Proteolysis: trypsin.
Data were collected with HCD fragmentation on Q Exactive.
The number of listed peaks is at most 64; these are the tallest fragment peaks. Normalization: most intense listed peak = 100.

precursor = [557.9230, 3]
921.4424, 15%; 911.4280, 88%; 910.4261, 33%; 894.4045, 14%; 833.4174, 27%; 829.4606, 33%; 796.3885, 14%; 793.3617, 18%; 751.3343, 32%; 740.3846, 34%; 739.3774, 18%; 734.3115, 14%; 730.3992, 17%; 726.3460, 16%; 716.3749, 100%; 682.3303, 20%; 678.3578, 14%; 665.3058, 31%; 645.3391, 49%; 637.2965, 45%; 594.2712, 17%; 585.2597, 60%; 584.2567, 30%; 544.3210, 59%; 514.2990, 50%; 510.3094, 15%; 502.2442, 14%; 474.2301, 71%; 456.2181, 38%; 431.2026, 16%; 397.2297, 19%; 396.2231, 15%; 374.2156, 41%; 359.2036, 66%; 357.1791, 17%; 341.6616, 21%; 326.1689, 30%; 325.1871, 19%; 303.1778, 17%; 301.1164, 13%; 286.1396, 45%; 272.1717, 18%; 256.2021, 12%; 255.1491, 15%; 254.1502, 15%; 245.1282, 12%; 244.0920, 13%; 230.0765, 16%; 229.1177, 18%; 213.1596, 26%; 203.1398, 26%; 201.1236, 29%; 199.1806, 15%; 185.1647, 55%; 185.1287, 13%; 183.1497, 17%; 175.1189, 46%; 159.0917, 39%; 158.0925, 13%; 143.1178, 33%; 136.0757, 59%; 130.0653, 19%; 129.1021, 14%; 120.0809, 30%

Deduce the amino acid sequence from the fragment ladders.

Taking the precursor at m/z 557.9230 with its charge of 3+, we get a neutral mass of 1670.747 Da.

The y series goes from the C-terminus, and its starting value is water plus a proton (19.018):
y1 175.1189: +156.1011 = R
y2 272.1717: +97.0528 = P
y3 359.2036: +87.0319 = S
y4 474.2301: +115.0265 = D
y5 637.2965: +163.0664 = Y
y6 751.3343: +114.0378 = N
Remainder from the last y ion to MH+: 920.42 = a gap, not read here

Take a proton (1.007) as the start and read the b series from the N-terminus:
b? 594.2712: +593.2639 = a gap, not read here
b? 665.3058: +71.0346 = A
b? 793.3617: +128.0559 = Q

Given the precursor mass, the b ion at 793.3617 and the y ion at 751.3343 break bonds that are 128.07 apart: Q

What the steps support is {593.2639}AQQNYDSPR; they leave the rest open.

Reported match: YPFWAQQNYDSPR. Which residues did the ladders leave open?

593.2639 = YPFW (calculated 593.264)
The whole peptide comes to 1670.748 Da, against 1670.747 measured.

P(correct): 99%
Peak annotations: 120.0809: imm(F), 136.0757: imm(Y), 158.0925: y1-NH3, 159.0917: imm(W), 175.1189: y1, 255.1491: y2-NH3, 272.1717: y2, 359.2036: y3, 431.2026: y7-H2O++, 456.2181: y4-H2O, 474.2301: y4, 502.2442: internal PFWA, 594.2712: b4, 637.2965: y5, 665.3058: b5, 734.3115: y6-NH3, 751.3343: y6, 793.3617: b6